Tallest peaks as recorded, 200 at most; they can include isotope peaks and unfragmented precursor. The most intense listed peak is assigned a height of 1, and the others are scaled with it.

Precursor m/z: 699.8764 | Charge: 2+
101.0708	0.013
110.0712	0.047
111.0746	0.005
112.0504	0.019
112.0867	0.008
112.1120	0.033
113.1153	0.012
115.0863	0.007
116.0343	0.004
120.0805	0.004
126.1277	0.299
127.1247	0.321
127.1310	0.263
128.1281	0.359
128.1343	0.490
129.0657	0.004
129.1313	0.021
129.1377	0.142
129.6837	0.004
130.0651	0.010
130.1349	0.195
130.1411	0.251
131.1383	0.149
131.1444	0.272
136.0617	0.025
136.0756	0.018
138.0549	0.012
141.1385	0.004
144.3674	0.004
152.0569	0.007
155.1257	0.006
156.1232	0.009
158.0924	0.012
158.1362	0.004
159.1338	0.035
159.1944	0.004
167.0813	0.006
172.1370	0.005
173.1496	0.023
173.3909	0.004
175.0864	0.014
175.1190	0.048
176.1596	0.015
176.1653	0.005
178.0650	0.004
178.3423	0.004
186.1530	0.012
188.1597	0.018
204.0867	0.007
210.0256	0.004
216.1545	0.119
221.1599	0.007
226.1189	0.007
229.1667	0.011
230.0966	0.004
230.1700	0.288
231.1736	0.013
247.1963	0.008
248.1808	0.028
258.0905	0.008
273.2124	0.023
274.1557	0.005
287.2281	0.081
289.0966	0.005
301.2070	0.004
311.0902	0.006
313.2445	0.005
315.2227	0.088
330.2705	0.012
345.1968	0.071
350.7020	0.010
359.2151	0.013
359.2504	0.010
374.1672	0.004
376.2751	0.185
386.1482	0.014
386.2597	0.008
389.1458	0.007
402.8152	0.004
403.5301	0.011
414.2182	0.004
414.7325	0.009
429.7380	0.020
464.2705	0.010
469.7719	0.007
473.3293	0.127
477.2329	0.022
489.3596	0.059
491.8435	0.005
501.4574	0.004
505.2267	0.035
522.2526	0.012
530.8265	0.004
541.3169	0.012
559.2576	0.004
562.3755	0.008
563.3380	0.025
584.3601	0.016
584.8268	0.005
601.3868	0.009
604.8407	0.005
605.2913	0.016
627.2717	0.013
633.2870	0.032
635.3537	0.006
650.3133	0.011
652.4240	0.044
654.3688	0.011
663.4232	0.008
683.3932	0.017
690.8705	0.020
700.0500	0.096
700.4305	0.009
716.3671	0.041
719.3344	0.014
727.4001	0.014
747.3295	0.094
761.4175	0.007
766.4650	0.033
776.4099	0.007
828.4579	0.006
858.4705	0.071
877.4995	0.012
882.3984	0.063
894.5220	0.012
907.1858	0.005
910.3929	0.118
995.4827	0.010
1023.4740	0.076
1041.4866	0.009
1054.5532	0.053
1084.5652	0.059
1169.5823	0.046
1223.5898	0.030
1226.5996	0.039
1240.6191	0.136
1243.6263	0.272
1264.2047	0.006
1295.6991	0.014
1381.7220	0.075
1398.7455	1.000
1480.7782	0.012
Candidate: [TMT6plex]-DC[Carbamidomethyl]QNYIK[TMT6plex]
Conf.: high
Also possible: none
Mods: a TMT 6/10/11-plex tag on the N-terminus, carbamidomethylation on C2 and a TMT 6/10/11-plex tag on K7 | Molecular formula: C55[13C]8H101N13[15N]2O18S | Calculated monoisotopic mass: 1397.7379 Da | Precursor mass error: +0.3 ppm | Intensity explained: 69% | Cleavages seen: 6 of 6 | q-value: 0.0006 | Measured neutral mass: 1397.738 Da | Order taken from the database: none
Fragment annotation:
| m/z | ion |
|---|---|
| 101.0708 | imm. Q |
| 126.1277 | reporter ion |
| 127.1247 | reporter ion |
| 127.1310 | reporter ion |
| 128.1281 | reporter ion |
| 128.1343 | reporter ion |
| 129.1313 | reporter ion |
| 129.1377 | reporter ion |
| 130.1349 | reporter ion |
| 130.1411 | reporter ion |
| 131.1383 | reporter ion |
| 131.1444 | reporter ion |
| 136.0756 | imm. Y |
| 230.1700 | intact tag |
| 231.1736 | intact tag iso1 |
| 345.1968 | b1 |
| 359.2504 | y1-NH3 |
| 376.2751 | y1 |
| 477.2329 | a2 |
| 489.3596 | y2 |
| 505.2267 | b2 |
| 605.2913 | a3 |
| 633.2870 | b3 |
| 652.4240 | y3 |
| 690.8705 | prec-H2O++ |
| 719.3344 | a4 |
| 747.3295 | b4 |
| 766.4650 | y4 |
| 877.4995 | y5-NH3 |
| 882.3984 | a5 |
| 894.5220 | y5 |
| 910.3929 | b5 |
| 995.4827 | a6 |
| 1023.4740 | b6 |
| 1054.5532 | y6 |
| 1398.7455 | prec |

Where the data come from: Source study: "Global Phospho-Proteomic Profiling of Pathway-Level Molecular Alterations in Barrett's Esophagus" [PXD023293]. Sample: Homo sapiens. Conditions of this sample: material: esophageal biopsy; multiplexed: Barrett's esophagus, paired adjacent normal and non-Barrett's control biopsies. Cleaved with trypsin. Acquisition instrument: Q Exactive HF-X. The software merged each recognised isotope cluster into one peak at charge 1.